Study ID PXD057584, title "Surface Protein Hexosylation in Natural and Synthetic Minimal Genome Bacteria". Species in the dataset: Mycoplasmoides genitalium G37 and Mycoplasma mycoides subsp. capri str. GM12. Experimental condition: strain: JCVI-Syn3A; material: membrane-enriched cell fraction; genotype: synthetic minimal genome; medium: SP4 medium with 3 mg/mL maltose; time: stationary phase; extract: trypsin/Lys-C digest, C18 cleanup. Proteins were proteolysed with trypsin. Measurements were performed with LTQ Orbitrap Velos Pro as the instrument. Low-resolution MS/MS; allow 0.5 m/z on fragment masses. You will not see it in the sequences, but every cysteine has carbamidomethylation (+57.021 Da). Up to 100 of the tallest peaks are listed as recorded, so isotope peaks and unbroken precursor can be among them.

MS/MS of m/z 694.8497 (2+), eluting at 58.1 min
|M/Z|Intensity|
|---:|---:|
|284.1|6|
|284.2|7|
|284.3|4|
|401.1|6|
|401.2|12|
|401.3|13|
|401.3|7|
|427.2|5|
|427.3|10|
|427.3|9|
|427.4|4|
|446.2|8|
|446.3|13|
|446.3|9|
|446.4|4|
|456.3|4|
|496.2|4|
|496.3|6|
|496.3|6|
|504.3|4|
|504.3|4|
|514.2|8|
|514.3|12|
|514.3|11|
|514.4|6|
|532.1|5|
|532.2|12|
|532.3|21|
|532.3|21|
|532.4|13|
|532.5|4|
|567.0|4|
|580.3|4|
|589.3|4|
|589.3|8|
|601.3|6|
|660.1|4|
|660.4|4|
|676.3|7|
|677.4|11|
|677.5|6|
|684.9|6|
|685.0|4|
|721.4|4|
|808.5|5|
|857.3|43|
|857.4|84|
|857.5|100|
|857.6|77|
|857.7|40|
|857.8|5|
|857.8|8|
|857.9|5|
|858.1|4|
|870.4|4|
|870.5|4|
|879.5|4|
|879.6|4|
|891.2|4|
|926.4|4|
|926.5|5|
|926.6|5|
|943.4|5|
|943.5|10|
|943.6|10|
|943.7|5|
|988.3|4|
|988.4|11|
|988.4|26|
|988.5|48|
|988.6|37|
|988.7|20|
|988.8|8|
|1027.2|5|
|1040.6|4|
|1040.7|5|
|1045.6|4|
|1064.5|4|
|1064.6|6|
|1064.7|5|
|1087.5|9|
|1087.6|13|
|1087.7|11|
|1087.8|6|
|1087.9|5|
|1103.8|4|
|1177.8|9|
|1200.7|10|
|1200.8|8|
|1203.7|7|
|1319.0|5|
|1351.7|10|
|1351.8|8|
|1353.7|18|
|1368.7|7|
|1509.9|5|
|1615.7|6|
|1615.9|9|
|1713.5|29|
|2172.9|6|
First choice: STIVMPENAPMAK (prob. 90%)
Formula: C59H101N15O19S2; Monoisotopic mass: 1387.6840 Da; Share of listed intensity explained: 23%; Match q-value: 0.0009; Protein match: L-threonine dehydratase catabolic TdcB (ilvA, A0AAE2EHC3); Protein positions: 97-109; Observed mass: 1387.685 Da; Order not shown by the fragments: S1-T2, P6-A9, M11-K13
Explained peaks: 446.3 (y4), 857.5 (y8), 988.5 (y9), 1087.6 (y10), 1200.7 (y11), 401.3 (b4), 532.3 (b5), 943.5 (b9), 1040.7 (b10), 284.2 (b3-H2O), 514.3 (b5-H2O), 926.6 (b9-NH3), 504.3 (a5)